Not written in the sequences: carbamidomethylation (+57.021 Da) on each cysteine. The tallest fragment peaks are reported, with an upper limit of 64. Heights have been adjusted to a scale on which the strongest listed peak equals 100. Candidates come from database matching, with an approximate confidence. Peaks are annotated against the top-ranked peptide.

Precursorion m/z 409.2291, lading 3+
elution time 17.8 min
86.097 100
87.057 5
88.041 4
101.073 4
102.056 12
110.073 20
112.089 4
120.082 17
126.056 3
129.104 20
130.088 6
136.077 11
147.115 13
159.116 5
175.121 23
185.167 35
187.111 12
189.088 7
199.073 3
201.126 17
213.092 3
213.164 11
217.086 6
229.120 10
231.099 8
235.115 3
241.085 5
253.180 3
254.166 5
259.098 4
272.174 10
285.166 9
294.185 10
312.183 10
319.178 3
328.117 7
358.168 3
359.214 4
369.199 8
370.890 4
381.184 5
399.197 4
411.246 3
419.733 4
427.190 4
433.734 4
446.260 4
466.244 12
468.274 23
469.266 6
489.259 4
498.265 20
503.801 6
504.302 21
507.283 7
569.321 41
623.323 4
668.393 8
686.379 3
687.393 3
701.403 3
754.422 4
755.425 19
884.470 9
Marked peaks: 175.121 (y1 +R); 312.183 (y2 +H); 468.274 (y4 +GV); 569.321 (y5 +T); 285.166 (y5^2+); 668.393 (y6 +V); 755.425 (y7 +S); 884.470 (y8 +E); 213.164 (b2 +IV); 433.734 (y8-H2O^2+); 185.167 (a2); 159.116 (internal SV-CO); 187.111 (internal SV); 189.088 (internal ES-CO); 199.073 (internal ES-H2O); 201.126 (internal VT); 217.086 (internal ES); 229.120 (internal VE); 231.099 (internal EE-CO); 241.085 (internal EE-H2O); 259.098 (internal EE); 358.168 (internal VEE); 86.097 (immonium L/I); 102.056 (immonium E); 110.073 (immonium H); 112.089 (immonium R-NH3)
Candidate: IVEESVTGVHR
ID confidence: confident, 99%
Modified residues: none
Precursor error: +15.7 ppm
Matched intensity: 61%
Cleavages seen: 8 of 10

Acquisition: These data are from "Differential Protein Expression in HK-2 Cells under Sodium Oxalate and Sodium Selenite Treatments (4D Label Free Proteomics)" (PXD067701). Biological source: Homo sapiens. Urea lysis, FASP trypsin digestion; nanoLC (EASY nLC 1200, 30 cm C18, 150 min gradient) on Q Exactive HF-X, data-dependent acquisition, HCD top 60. Conditions of this sample: strain: HK-2; material: cells; treatment: sodium oxalate. For digestion, trypsin was used. The data were collected using HCD fragmentation.